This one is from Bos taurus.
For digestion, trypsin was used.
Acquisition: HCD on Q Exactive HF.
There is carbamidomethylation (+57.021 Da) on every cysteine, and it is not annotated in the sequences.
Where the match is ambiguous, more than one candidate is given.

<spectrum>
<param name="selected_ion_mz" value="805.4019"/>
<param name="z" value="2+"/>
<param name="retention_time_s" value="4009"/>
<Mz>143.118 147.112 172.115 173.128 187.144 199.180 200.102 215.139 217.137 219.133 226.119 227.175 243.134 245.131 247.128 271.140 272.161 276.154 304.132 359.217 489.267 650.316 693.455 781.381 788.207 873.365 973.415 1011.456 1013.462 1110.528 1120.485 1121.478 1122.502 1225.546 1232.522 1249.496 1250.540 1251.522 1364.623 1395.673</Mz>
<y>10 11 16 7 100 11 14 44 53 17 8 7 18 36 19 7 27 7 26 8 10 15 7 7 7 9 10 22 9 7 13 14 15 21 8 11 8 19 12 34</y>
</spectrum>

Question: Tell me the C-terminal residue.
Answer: The residue is lysine (K).

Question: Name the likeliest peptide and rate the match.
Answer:
1. TIGLDVTEYEDNLK (prob. 0.99)

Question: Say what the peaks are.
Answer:
m/z 147.112: y1
m/z 187.144: a2
m/z 215.139: b2
m/z 272.161: b3
m/z 489.267: y4
m/z 781.381: y6
m/z 1011.456: y8
m/z 1110.528: y9
m/z 1225.546: y10
m/z 1395.673: y12

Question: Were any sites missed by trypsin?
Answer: The peptide contains none.

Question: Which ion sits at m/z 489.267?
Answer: m/z 489.267 is identified as y4, representing the last 4 residues (DNLK), charge 1+.